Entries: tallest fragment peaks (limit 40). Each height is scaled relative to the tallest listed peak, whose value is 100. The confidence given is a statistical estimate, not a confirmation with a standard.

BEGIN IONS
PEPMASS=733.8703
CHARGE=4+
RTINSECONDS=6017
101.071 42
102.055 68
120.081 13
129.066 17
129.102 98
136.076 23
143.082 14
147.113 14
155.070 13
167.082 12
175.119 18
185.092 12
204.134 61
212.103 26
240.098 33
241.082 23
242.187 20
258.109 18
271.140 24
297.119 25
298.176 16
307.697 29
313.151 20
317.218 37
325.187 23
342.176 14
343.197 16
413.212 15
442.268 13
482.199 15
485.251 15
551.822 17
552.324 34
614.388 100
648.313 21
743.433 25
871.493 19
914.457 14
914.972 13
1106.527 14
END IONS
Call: no confident match

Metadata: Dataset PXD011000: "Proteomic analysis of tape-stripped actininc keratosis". Species of origin: Homo sapiens. Experimental condition: material: skin stratum corneum (tape strip); clinical group: actinic keratosis lesion. Proteolysis was carried out with trypsin. Instrument: Q Exactive (fragmentation by HCD).